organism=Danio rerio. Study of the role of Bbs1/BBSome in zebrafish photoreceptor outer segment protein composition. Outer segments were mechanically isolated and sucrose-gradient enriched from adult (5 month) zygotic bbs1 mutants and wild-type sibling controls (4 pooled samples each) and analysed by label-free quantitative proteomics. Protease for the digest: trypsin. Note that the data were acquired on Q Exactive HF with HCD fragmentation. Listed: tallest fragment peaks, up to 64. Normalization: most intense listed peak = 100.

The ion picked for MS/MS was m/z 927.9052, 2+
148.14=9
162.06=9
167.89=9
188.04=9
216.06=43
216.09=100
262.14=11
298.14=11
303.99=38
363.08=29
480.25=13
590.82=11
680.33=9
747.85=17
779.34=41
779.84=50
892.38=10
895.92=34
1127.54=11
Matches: {"APEPM[+15.9949]GEHYFAEAFDK": "90%"}
Modified residues: oxidation on M5 | Elemental formula: C84H115N19O27S | Calculated monoisotopic mass: 1853.7931 Da | Error: +1.5 ppm | Share of listed intensity explained: 20% | Backbone bonds with an ion: 5 of 15 | From protein: Calnexin (canx, F1QKS4) | Protein positions: 70-85
Peak identities:
* 779.34 = y13²⁺
* 480.25 = y4
* 298.14 = b3
* 262.14 = y2
* 892.38 = y15²⁺
* 680.33 = y6